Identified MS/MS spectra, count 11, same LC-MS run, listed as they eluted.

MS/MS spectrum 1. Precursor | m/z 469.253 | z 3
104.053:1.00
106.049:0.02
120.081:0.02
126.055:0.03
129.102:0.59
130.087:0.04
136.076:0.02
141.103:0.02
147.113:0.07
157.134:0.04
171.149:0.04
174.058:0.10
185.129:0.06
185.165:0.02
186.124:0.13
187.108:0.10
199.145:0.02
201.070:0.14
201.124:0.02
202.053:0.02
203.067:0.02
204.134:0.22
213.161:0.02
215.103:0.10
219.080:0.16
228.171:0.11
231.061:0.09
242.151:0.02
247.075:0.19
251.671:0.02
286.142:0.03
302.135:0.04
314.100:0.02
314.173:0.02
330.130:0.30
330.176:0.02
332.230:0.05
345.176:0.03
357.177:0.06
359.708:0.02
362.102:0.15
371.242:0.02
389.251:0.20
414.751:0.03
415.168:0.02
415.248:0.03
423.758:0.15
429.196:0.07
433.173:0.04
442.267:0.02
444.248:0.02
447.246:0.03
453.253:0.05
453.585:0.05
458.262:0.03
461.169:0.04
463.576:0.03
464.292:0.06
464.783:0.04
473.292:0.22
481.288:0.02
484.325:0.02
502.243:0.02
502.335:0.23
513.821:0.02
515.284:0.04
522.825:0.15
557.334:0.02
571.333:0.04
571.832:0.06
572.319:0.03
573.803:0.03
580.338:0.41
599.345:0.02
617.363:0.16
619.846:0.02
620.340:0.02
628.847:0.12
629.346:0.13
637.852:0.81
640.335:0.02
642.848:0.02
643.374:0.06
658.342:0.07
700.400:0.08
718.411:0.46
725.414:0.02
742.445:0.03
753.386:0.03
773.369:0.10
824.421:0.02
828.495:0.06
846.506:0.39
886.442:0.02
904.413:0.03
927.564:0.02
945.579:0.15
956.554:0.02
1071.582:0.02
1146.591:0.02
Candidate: MDDVVKTDIGKGK
Confidence in the match: near certain, 99%
Backbone bonds with an ion: 12 of 12
Taxon: Methanococcus maripaludis
Peak labels:
ion	m/z
imm M	104.053
y1-H2O	129.102
y1-NH3	130.087
y1	147.113
internal-VV-CO	171.149
y2-H2O	186.124
y2-NH3	187.108
internal-VV	199.145
internal-DD-CO	203.067
y2	204.134
internal-DV	215.103
a2	219.080
internal-VK	228.171
internal-DD	231.061
b2	247.075
y5(2+)	251.671
internal-DIG	286.142
internal-DVV	314.173
internal-DDV	330.130
y3	332.230
internal-KTD	345.176
y7(2+)	359.708
b3	362.102
y4-H2O	371.242
y4	389.251
y8-H2O(2+)	414.751
y8-NH3(2+)	415.248
y8(2+)	423.758
internal-DDVV	429.196
a4	433.173
internal-DVVK	442.267
internal-VKTD	444.248
internal-KTDI	458.262
b4	461.169
p-NH3(3+)	463.576
y9(2+)	473.292
y5	502.335
y10-H2O(2+)	513.821
y10(2+)	522.825
y11-H2O(2+)	571.333
y11(2+)	580.338
y6	617.363
y12-H2O(2+)	628.847
y12-H2O(2+) isotope	629.346
y12(2+)	637.852
y7-H2O	700.400
y7	718.411
y8-H2O	828.495
y8	846.506
b8	904.413
y9-H2O	927.564
y9	945.579

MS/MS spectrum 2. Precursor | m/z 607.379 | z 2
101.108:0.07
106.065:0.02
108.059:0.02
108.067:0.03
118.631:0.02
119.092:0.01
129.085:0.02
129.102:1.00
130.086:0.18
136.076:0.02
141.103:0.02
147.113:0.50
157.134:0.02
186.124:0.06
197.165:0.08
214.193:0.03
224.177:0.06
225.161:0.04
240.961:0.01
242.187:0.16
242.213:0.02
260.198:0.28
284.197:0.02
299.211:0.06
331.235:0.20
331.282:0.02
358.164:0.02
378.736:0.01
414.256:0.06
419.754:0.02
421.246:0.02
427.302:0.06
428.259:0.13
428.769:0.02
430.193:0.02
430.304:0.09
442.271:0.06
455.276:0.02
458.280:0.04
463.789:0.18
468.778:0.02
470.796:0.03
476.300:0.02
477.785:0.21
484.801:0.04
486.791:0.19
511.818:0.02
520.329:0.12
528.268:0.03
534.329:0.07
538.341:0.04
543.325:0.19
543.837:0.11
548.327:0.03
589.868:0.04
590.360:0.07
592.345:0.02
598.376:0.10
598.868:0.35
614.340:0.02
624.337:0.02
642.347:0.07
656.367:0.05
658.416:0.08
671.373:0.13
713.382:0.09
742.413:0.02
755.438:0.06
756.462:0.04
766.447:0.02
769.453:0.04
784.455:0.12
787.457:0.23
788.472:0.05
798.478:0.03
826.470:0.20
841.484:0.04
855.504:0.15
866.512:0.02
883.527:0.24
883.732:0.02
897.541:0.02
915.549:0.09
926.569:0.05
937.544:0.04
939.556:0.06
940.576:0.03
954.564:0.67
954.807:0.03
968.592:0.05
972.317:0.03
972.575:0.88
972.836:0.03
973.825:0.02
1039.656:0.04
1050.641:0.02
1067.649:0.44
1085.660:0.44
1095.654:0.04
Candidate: KLGKEDIVAIK
Confidence in the match: near certain, 99%
Backbone bonds with an ion: 10 of 10
Taxon: Methanococcus maripaludis
Peak labels:
ion	m/z
a1	101.108
y1-H2O	129.102
y1-NH3	130.086
y1	147.113
internal-GK	186.124
a2	214.193
b2-H2O	224.177
b2-NH3	225.161
b2	242.187
y2	260.198
internal-IVA	284.197
b3	299.211
y3	331.235
internal-EDI	358.164
b4	427.302
internal-GKED	430.193
y4	430.304
b8(2+)	442.271
y8(2+)	458.280
b9-H2O(2+)	468.778
b9(2+)	477.785
y9(2+)	486.791
b10(2+)	534.329
b5-H2O	538.341
p-H2O(2+)	598.376
p-NH3(2+)	598.868
y6	658.416
b6	671.373
a7	756.462
b7-H2O	766.447
y7-H2O	769.453
b7	784.455
y7	787.457
b8	883.527
y8-H2O	897.541
y8	915.549
a9	926.569
b9-NH3	937.544
b9	954.564
y9	972.575
a10	1039.656
b10	1067.649
y10	1085.660

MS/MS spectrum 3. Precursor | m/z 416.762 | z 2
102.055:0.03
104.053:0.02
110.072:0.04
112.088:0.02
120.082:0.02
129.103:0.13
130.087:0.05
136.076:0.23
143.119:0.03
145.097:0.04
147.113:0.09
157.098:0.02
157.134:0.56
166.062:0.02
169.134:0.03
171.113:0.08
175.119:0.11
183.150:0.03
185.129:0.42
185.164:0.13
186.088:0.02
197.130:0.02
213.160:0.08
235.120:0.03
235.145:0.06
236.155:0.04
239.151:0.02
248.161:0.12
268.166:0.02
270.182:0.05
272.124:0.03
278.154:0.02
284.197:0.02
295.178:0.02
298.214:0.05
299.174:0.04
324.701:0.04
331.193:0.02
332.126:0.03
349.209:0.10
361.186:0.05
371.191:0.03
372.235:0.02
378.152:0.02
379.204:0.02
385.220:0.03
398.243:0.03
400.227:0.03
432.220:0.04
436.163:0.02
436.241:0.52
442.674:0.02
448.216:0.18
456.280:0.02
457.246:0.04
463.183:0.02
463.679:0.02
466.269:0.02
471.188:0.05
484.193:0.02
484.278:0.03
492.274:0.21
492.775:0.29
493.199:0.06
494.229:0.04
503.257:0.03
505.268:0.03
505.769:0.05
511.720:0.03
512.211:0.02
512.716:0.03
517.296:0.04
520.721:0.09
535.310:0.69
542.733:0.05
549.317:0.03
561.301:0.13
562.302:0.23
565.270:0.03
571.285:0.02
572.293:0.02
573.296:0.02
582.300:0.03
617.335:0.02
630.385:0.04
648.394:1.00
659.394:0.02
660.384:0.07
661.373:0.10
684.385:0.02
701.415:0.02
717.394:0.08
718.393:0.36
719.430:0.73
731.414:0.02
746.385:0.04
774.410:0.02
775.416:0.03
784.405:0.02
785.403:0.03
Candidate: LAIVSTTK
Confidence in the match: near certain, 99%
Backbone bonds with an ion: 7 of 7
Taxon: Methanococcus maripaludis
Peak labels:
ion	m/z
y1-H2O	129.103
y1-NH3	130.087
y1	147.113
a2	157.134
b2	185.129
internal-IV-CO	185.164
internal-IV	213.160
y2	248.161
internal-AIV	284.197
b3	298.214
y6(2+)	324.701
y3	349.209
y4	436.241
y5-H2O	517.296
y5	535.310
y6-H2O	630.385
y6	648.394
y7-H2O	701.415
y7	719.430

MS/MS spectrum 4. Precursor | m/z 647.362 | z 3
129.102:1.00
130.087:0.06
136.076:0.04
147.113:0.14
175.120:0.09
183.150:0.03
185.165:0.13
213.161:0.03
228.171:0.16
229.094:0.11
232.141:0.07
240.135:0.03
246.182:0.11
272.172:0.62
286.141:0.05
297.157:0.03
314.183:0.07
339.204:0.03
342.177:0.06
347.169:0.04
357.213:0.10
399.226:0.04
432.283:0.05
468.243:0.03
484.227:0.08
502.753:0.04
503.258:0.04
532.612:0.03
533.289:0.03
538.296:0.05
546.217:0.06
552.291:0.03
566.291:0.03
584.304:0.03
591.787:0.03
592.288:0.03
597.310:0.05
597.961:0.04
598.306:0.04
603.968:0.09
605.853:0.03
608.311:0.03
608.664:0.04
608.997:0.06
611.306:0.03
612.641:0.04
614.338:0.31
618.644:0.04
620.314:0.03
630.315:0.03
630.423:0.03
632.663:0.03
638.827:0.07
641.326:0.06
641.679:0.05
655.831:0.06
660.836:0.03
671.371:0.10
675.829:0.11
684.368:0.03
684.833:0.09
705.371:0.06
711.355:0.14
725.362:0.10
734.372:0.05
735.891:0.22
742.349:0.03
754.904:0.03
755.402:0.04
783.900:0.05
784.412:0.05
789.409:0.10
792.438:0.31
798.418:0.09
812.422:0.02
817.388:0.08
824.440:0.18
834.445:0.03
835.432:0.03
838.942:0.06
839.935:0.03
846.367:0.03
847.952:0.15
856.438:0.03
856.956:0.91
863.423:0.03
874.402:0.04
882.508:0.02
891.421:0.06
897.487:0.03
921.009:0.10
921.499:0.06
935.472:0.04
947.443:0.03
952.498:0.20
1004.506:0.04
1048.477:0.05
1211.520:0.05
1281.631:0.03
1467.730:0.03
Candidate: VKEIEMATRHDVVSVVK
Confidence in the match: near certain, 99%
Backbone bonds with an ion: 13 of 16
Taxon: Methanococcus maripaludis
Peak labels:
ion	m/z
y1-H2O	129.102
y1-NH3	130.087
y1	147.113
b2	228.171
y2	246.182
b3-H2O	339.204
b3	357.213
y4	432.283
y11(2+)	605.853
y16(3+)	614.338
y6	630.423
p-NH3(3+)	641.679
b11(2+)	655.831
y12(2+)	671.371
b12(2+)	705.371
y13(2+)	735.891
b13(2+)	754.904
b13(2+) isotope	755.402
b14-H2O(2+)	789.409
y14(2+)	792.438
b14(2+)	798.418
b15-H2O(2+)	838.942
b15(2+)	847.952
y15(2+)	856.956
y8	882.508
b16(2+)	897.487
y16(2+)	921.009
Likely also present: GGNIQLNLHDGR (2+, m/z 647.34): y1 175.120, b3 229.094, y2 232.141, b4 342.177, y3 347.169, y4 484.227, y5 597.310, y6 711.355, y7 824.440, y8 952.498

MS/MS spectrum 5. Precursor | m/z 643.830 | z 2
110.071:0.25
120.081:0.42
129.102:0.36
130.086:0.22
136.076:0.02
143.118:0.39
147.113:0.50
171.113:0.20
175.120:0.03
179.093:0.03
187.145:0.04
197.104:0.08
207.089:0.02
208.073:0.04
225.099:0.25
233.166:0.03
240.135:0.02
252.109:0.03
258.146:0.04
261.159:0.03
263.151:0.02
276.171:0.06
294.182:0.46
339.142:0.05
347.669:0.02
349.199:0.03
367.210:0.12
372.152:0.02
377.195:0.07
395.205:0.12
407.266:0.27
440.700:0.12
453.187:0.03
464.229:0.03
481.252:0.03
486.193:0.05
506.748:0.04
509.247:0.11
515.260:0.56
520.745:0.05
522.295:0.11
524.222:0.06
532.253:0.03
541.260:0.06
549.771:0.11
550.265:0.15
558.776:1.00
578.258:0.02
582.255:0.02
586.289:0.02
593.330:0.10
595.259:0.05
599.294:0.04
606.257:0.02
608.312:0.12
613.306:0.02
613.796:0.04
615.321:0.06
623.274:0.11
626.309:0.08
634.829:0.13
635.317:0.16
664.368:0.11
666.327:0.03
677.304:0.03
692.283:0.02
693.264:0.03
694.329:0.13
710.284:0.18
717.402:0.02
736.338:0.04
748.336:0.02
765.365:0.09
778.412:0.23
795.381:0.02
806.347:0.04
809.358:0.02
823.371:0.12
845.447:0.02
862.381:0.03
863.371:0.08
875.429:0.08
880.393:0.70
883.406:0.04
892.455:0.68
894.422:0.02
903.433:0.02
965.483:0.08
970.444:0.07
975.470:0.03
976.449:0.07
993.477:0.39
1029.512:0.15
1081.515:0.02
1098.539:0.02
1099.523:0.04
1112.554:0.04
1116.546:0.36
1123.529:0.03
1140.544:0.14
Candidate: AVSHNNAADLFK
Confidence in the match: near certain, 99%
Backbone bonds with an ion: 11 of 11
Taxon: Methanococcus maripaludis
Peak labels:
ion	m/z
imm H	110.071
imm F	120.081
y1-H2O	129.102
y1-NH3	130.086
a2	143.118
y1	147.113
b2	171.113
internal-SH-CO	197.104
internal-SH-H2O	207.089
internal-SH	225.099
internal-LF-CO	233.166
b3-H2O	240.135
internal-HN	252.109
b3	258.146
internal-LF	261.159
y2-H2O	276.171
y2	294.182
internal-SHN	339.142
b7(2+)	347.669
a4	367.210
internal-NAAD	372.152
b4-H2O	377.195
b4	395.205
y3	407.266
b9(2+)	440.700
internal-SHNN	453.187
a5	481.252
y9-NH3(2+)	506.748
b5	509.247
y9(2+)	515.260
y4	522.295
y10-H2O(2+)	549.771
y10-NH3(2+)	550.265
y10(2+)	558.776
y5	593.330
y11(2+)	608.312
p-H2O(2+)	634.829
p-NH3(2+)	635.317
y6	664.368
b7-NH3	677.304
b7	694.329
b8-NH3	748.336
b8	765.365
y7	778.412
b9-H2O	862.381
b9-NH3	863.371
y8-NH3	875.429
b9	880.393
y8	892.455
a10	965.483
b10-H2O	975.470
b10-NH3	976.449
b10	993.477
y9	1029.512
y10-H2O	1098.539
y10-NH3	1099.523
a11	1112.554
y10	1116.546
b11	1140.544

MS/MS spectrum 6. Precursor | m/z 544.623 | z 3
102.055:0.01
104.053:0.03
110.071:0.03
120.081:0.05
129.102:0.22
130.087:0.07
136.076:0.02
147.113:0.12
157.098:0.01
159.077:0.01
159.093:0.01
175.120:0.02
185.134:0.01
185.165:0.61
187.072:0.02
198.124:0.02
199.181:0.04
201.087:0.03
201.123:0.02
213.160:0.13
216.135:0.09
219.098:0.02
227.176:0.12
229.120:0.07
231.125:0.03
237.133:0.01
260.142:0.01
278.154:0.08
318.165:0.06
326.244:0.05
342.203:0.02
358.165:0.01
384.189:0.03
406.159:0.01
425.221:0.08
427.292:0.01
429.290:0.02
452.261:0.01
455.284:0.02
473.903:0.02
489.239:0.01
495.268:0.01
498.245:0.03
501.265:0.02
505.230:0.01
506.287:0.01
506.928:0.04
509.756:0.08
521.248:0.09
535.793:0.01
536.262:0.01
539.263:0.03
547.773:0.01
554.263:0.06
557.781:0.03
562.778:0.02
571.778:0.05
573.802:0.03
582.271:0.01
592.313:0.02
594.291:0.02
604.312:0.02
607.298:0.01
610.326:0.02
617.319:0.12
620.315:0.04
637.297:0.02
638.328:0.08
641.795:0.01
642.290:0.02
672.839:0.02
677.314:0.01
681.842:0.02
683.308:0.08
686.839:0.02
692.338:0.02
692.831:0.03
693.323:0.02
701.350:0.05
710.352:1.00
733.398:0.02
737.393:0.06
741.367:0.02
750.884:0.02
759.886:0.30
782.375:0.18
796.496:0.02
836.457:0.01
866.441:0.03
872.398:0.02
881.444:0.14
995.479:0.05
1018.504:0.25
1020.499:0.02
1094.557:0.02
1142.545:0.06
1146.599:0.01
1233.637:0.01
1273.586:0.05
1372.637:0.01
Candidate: LVGESKHVVEEFMK
Confidence in the match: near certain, 99%
Backbone bonds with an ion: 13 of 13
Taxon: Methanococcus maripaludis
Peak labels:
ion	m/z
imm E	102.055
imm M	104.053
imm H	110.071
imm F	120.081
y1-H2O	129.102
y1-NH3	130.087
y1	147.113
internal-VG	157.098
internal-GE-CO	159.077
a2	185.165
internal-GE	187.072
internal-SK-H2O	198.124
internal-VE-CO	201.123
b2	213.160
internal-SK	216.135
internal-VE	229.120
internal-HV	237.133
y2-H2O	260.142
y2	278.154
internal-EEF	406.159
y3	425.221
internal-SKHV	452.261
y12(3+)	473.903
internal-VEEF	505.230
y13(3+)	506.928
y8(2+)	509.756
y4	554.263
y9(2+)	573.802
y10(2+)	617.319
y11-H2O(2+)	672.839
y11(2+)	681.842
y5	683.308
y12-H2O(2+)	701.350
y12(2+)	710.352
b7-H2O	733.398
y13-H2O(2+)	750.884
y13(2+)	759.886
y6	782.375
y7	881.444
y8	1018.504
y9	1146.599
y10	1233.637

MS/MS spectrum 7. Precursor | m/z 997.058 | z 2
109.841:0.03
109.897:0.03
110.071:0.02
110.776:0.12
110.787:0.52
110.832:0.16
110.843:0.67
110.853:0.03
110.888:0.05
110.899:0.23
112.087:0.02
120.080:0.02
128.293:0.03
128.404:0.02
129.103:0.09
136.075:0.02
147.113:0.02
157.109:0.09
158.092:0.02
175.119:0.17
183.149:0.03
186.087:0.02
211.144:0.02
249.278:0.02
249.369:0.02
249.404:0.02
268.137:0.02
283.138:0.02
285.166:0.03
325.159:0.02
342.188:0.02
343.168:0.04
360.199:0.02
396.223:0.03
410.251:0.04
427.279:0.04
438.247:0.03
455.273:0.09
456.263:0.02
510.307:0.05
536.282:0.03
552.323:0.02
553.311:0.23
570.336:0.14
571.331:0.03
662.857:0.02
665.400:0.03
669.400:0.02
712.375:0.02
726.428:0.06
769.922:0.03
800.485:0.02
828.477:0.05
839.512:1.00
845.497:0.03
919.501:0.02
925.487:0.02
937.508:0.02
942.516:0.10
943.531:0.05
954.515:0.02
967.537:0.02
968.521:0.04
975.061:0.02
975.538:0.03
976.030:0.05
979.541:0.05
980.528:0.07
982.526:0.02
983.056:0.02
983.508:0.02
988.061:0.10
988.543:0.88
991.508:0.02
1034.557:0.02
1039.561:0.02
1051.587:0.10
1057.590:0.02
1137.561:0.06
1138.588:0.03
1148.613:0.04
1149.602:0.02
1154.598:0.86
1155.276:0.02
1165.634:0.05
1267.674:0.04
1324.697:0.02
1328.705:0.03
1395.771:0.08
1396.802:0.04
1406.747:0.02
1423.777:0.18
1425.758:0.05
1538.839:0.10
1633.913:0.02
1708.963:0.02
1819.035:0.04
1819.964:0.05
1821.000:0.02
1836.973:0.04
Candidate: RQGIPLYNPDIGVPLGQR
Confidence in the match: near certain, 99%
Backbone bonds with an ion: 15 of 17
Taxon: Methanococcus maripaludis
Peak labels:
ion	m/z
imm R-NH3	112.087
imm Y	136.075
y1-H2O	157.109
y1-NH3	158.092
y1	175.119
internal-IP-CO	183.149
internal-QG	186.087
internal-IP	211.144
b2-NH3	268.137
b2	285.166
b3-NH3	325.159
b3	342.188
y3-NH3	343.168
y3	360.199
internal-QGIP	396.223
a4	427.279
b4-NH3	438.247
b4	455.273
y4-NH3	456.263
b5	552.323
y5-NH3	553.311
y5	570.336
b12(2+)	662.857
b6	665.400
y6	669.400
b13(2+)	712.375
y7	726.428
y14(2+)	769.922
b7	828.477
y8	839.512
b8-NH3	925.487
y9-NH3	937.508
b8	942.516
p-H2O(2+)	988.061
p-NH3(2+)	988.543
y10-NH3	1034.557
b9	1039.561
y10	1051.587
b10-NH3	1137.561
y11-NH3	1148.613
b10	1154.598
y11	1165.634
b11	1267.674
b12	1324.697
y12	1328.705
a13	1395.771
b13-NH3	1406.747
b13	1423.777
y14	1538.839
b15	1633.913
y16	1708.963
y17-NH3	1819.964
y17	1836.973

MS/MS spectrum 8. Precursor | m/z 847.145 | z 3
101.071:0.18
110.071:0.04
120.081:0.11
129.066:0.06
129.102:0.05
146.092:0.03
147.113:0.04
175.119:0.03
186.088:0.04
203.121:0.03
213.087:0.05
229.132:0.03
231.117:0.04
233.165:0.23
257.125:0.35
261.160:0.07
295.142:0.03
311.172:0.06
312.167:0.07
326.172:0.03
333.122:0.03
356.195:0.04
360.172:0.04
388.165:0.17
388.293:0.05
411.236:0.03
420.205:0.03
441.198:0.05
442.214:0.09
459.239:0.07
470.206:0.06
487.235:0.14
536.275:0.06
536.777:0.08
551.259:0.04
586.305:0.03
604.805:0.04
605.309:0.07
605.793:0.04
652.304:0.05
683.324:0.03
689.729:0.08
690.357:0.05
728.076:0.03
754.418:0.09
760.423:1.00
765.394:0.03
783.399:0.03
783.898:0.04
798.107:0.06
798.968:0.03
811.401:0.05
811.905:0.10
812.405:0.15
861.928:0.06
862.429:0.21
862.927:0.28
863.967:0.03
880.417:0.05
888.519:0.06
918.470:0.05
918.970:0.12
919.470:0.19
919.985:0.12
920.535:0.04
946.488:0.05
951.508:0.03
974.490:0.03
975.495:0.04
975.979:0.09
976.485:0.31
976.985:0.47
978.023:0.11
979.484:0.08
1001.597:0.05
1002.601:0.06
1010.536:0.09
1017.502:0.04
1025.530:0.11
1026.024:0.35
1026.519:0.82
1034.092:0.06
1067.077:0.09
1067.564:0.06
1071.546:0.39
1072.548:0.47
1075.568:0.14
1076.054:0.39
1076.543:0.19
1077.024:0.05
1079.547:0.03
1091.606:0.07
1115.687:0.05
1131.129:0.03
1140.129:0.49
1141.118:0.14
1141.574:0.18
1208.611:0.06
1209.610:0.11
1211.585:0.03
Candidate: FLPDIDLEKEEIPREVLDKIK
Confidence in the match: very likely, 90%
Backbone bonds with an ion: 6 of 20
Taxon: Methanococcus maripaludis
Peak labels:
ion	m/z
imm F	120.081
y1-H2O	129.102
y1	147.113
a2	233.165
b2	261.160
y3	388.293
y18(3+)	728.076
y19(3+)	760.423
y13(2+)	798.968
b17-NH3(2+)	1010.536
y17(2+)	1034.092
b18-H2O(2+)	1067.564
y18(2+)	1091.606
y19-H2O(2+)	1131.129
y19(2+)	1140.129
Likely also present: AGQMVVDITGGEGIHPPNLMVGGMR (3+, m/z 846.08): b2 129.066, y1 175.119, b3 257.125, b4 388.165, y4 420.205, b5 487.235, b6 586.305, y9 974.490, y10 1071.546, y11 1208.611

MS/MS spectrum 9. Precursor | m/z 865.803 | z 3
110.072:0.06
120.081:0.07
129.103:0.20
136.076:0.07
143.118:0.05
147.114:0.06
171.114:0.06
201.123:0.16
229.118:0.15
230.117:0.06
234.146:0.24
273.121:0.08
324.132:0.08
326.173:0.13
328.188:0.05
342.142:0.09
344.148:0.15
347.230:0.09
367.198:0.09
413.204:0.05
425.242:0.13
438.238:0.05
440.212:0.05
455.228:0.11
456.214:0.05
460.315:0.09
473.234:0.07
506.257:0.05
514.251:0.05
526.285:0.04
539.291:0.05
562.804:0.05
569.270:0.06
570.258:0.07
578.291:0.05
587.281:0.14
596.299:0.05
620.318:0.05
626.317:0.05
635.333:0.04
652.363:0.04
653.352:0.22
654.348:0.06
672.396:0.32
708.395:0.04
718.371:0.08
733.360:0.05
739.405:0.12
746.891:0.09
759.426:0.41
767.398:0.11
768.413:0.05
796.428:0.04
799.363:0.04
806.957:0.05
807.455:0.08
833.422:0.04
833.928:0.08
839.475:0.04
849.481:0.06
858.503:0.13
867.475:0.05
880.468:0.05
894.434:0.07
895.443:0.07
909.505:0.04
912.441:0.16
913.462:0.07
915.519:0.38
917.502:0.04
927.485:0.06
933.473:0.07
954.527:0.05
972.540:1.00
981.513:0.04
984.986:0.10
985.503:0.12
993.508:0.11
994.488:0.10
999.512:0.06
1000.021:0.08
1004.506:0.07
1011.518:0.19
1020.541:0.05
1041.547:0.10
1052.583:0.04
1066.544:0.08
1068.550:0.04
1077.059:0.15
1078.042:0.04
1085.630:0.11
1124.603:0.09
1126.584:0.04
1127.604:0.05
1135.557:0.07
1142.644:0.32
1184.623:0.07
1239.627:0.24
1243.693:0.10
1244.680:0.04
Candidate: NGTSINPDLVIDLTGIGGVSPDLISK
Confidence in the match: near certain, 99%
Backbone bonds with an ion: 20 of 25
Taxon: Methanococcus maripaludis
Peak labels:
ion	m/z
y1-H2O	129.103
internal-GI-CO	143.118
y1	147.114
internal-GI	171.114
internal-SI	201.123
internal-DL	229.118
y2	234.146
b3	273.121
internal-PDL	326.173
y6-NH3(2+)	328.188
b4-H2O	342.142
y3	347.230
internal-SPDL	413.204
internal-PDLV	425.242
b5-H2O	455.228
b5-NH3	456.214
y4	460.315
b5	473.234
internal-PDLIS	526.285
b6-H2O	569.270
b6-NH3	570.258
b6	587.281
internal-PDLVID	653.352
y6	672.396
y7	759.426
b8	799.363
y8	858.503
b9-H2O	894.434
b9-H2O isotope	895.443
b9	912.441
y9	915.519
y10-H2O	954.527
y10	972.540
b10-H2O	993.508
b10-NH3	994.488
b10	1011.518
y11	1085.630
b11	1124.603
y12	1142.644
b12	1239.627
y13	1243.693

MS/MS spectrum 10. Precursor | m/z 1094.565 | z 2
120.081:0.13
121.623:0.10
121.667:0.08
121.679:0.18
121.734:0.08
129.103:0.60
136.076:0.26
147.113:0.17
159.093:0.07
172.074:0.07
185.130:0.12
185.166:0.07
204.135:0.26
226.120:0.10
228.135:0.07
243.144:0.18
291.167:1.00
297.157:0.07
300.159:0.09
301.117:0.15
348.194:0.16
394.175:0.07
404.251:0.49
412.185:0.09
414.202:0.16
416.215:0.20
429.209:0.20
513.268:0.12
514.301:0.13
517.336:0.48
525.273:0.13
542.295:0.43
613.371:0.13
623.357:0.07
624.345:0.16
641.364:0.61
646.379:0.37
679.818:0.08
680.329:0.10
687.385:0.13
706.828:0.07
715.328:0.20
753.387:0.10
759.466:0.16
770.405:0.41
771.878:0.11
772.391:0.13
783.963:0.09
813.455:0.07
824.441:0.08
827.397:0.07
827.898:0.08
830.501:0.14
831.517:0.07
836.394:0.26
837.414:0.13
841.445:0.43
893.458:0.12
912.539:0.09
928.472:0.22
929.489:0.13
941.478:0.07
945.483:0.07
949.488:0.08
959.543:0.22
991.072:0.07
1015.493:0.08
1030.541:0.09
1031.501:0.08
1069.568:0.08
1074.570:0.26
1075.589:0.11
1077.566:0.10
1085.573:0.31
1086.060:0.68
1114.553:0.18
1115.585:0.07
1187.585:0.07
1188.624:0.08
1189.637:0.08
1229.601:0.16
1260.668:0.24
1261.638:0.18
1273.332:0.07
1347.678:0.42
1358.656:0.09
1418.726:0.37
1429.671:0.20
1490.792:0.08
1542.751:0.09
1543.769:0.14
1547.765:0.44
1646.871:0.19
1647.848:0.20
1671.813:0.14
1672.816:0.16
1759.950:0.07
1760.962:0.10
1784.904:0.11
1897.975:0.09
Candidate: KNGELVEASWDEALELISGK
Confidence in the match: very likely, 85%
Next best: KNGELVEASWDEAIELISGK, long shot, 15%
I/L variants: identical fragment masses.
Backbone bonds with an ion: 17 of 19
Taxon: Methanococcus maripaludis
Peak labels, assuming the first:
ion	m/z
y1-H2O	129.103
y1	147.113
imm W	159.093
internal-NG	172.074
internal-AL	185.130
y2	204.135
b2-NH3	226.120
b2	243.144
y3	291.167
internal-NGE	301.117
y4	404.251
b4-NH3	412.185
internal-NGEL	414.202
b4	429.209
a5	514.301
y5	517.336
b5-NH3	525.273
b5	542.295
a6	613.371
b6-H2O	623.357
b6-NH3	624.345
b6	641.364
y6	646.379
b12(2+)	679.818
b13-NH3(2+)	706.828
b13(2+)	715.328
b7-NH3	753.387
y7	759.466
b7	770.405
b14(2+)	771.878
a8	813.455
b15-H2O(2+)	827.397
b15-NH3(2+)	827.898
y8	830.501
b15(2+)	836.394
b8	841.445
b9	928.472
b17(2+)	949.488
y9	959.543
y10	1074.570
p-H2O(2+)	1085.573
p-NH3(2+)	1086.060
b10	1114.553
b11	1229.601
y11	1260.668
y12	1347.678
y13	1418.726
b13	1429.671
b14	1542.751
y14	1547.765
b15	1671.813
b15 isotope	1672.816
b16	1784.904
b17	1897.975

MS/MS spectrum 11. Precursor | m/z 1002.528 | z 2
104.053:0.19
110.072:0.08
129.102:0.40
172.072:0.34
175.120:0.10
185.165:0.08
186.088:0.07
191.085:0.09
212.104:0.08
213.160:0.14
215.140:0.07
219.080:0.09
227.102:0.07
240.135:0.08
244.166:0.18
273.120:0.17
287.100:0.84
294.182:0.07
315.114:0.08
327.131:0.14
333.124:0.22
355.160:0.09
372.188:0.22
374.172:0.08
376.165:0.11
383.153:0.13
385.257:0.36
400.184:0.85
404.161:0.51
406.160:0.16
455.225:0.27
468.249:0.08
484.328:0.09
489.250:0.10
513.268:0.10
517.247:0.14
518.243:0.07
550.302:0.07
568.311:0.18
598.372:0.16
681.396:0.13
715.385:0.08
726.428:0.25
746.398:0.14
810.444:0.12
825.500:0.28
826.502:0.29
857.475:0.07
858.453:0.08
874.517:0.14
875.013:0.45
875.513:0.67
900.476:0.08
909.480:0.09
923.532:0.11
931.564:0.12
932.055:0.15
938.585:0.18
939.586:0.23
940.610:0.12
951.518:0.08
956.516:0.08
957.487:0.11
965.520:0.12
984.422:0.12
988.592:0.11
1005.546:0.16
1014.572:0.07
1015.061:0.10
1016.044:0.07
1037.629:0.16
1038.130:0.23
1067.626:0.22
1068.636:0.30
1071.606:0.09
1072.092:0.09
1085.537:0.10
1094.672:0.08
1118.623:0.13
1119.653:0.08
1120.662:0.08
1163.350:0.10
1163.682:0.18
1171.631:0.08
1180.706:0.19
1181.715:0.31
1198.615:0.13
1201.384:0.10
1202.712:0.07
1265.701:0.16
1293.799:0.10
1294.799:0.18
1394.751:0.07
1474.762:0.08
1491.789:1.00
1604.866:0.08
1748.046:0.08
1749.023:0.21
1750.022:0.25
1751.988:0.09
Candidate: NGDIIPEFIENNLQIFK
Confidence in the match: near certain, 99%
Backbone bonds with an ion: 8 of 16
Taxon: Methanococcus maripaludis
Peak labels:
ion	m/z
y1-H2O	129.102
b2	172.072
b3	287.100
y2	294.182
a4	372.188
internal-PEF	374.172
b4-NH3	383.153
b4	400.184
b5	513.268
y12(2+)	746.398
y8	1005.546
y9	1118.623
y10	1265.701
y12-NH3	1474.762
y12	1491.789
y13	1604.866

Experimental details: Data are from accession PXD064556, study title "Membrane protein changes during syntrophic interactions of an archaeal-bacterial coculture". Organisms in this study: Nitratidesulfovibrio vulgaris str. Hildenborough and Methanococcus maripaludis S2. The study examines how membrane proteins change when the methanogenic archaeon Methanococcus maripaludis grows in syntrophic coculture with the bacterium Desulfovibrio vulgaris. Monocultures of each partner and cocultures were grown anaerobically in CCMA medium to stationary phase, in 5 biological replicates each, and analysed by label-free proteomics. Sample details: treatment: monoculture; material: whole cells; medium: CCMA medium, anaerobic, 37 °C; time: stationary phase. Digestion protease: trypsin. The mass spectrometer used was Orbitrap Exploris 480, with HCD as the fragmentation method.